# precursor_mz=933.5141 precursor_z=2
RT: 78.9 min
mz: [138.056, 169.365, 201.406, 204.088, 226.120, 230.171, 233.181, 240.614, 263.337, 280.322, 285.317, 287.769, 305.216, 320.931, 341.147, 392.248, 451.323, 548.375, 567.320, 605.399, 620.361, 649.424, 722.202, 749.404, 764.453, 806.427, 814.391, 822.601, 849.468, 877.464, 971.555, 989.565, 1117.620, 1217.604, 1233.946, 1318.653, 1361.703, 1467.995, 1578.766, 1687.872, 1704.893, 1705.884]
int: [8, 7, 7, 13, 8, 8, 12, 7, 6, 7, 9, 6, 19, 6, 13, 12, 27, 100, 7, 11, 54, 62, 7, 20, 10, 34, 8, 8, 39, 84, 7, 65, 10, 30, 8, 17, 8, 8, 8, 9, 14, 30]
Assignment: (+304.21)-SLDEGAPQDTPK(+304.21) (0.99)
Calculated mass: 1865.0028 Da
Explained intensity: 74%
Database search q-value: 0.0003
Source protein: RNA exonuclease 1 homolog (Rexo1, Q7TT28)
Location: 487-498
Organism: Mus musculus
Neutral mass: 1865.014 Da
Peak annotations: y1 451.323 | y2 548.375 | y3 649.424 | y4 764.453 | y6 989.565 | y8 1117.620 | y10 1361.703 | b1 392.248 | b3 620.361 | b4 749.404 | b5 806.427 | b6 877.464 | b9 1217.604 | b10 1318.653 | y6-H2O 971.555 | a6 849.468 | int PQ 226.120 | int PQD 341.147 | tag ion 305.216

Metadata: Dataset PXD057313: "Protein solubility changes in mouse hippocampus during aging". Derived from Mus musculus. The sample: run type: fraction series; material: hippocampus; fraction: 27. Digested with trypsin. The measurements used Orbitrap Exploris 480 as the mass spectrometer and HCD for fragmentation.